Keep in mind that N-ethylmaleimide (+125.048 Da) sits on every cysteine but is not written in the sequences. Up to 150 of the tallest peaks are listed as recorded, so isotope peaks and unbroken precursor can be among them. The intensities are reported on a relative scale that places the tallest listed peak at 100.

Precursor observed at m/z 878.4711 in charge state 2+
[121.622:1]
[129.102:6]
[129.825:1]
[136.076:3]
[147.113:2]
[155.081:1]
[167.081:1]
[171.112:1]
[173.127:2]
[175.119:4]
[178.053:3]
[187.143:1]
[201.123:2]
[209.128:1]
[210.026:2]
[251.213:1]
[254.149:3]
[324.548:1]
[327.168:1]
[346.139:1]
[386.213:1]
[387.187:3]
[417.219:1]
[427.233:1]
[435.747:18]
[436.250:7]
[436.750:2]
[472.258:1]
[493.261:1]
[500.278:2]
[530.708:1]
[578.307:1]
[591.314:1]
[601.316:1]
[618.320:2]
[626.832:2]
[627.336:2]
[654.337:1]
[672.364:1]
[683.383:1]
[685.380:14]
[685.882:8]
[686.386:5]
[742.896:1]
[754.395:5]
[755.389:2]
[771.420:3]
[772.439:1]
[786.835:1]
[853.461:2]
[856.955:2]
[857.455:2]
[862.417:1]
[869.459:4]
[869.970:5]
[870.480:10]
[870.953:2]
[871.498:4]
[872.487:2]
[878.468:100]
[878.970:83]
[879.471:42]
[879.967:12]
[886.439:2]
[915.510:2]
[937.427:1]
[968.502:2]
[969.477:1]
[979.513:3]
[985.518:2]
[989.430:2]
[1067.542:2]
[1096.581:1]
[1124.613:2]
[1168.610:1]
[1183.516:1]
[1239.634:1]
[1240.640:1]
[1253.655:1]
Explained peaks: 171.112: int AV; 173.127: a2; 175.119: y1; 201.123: b2; 254.149: b3-H2O; 386.213: int TRQ; 387.187: b4; 417.219: y3; 493.261: y8++; 500.278: b5; 578.307: y10++; 601.316: b6; 654.337: b7-H2O; 672.364: b7; 685.380: y12++; 685.882: y12++ isotope; 686.386: y12++ 2nd isotope; 742.896: y13++; 754.395: y6-NH3; 771.420: b8; 853.461: y7-NH3; 869.459: prec-H2O++; 869.970: prec-NH3++; 870.480: y7; 878.468: prec++; 878.970: prec++ isotope; 879.471: prec++ 2nd isotope; 879.967: prec++ 3rd isotope; 886.439: b9; 968.502: y8-NH3; 985.518: b10; 1067.542: y9-NH3; 1239.634: y11-NH3; 1240.640: y11-NH3 isotope
Call: SLADLTAVDVPTRQNR (very strong, 99%)
Calculated mass: 1754.9275 Da
Precursor mass error: +0.1 ppm
Bonds covered: 11 of 15

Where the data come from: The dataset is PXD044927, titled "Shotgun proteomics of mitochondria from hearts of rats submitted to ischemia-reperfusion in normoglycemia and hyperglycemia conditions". Sample from Rattus norvegicus. Digest: trypsin. Spectrometer: Q Exactive HF.